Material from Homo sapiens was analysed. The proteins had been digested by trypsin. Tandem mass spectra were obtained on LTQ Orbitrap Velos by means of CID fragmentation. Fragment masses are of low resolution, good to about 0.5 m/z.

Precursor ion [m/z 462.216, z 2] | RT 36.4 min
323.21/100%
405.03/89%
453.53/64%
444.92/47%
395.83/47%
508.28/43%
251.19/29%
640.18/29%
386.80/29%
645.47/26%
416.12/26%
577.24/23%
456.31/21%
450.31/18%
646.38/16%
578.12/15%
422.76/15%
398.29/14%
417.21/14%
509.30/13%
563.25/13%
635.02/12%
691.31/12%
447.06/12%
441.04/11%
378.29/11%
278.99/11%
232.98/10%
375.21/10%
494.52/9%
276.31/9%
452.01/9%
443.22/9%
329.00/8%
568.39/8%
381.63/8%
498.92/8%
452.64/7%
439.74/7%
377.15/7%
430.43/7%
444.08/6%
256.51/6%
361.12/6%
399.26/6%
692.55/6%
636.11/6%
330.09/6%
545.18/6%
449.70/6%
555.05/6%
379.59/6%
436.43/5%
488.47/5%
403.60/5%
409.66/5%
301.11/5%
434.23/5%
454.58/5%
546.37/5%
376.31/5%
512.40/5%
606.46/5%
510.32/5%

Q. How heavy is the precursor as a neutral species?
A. Take the m/z, subtract 1.00728, multiply what remains by 2, and you get 922.417 Da.

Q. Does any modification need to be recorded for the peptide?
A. Modifications to report: none.

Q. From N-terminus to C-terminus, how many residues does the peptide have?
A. It has 7 residues.

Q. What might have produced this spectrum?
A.
  DYHFKVD (confidence 0.99)

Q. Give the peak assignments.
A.
232.98 y2
361.12 y3
508.28 y4
645.47 y5
323.21 y5(2+)
405.03 y6(2+)
278.99 b2
416.12 b3
563.25 b4
691.31 b5
545.18 b4-H2O
251.19 a2
395.83 b6(2+) or y6-H2O(2+)
453.53 prec-H2O(2+)
509.30 y4+i

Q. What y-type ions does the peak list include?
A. y2, y3, y4, y5 and y6.

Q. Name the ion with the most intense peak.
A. The m/z 323.21 peak is y5(2+), meaning the last 5 residues (HFKVD), charge 2+.

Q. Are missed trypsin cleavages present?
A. The count is 1, after K5.

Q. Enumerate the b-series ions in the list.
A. b2, b3, b4 and b5.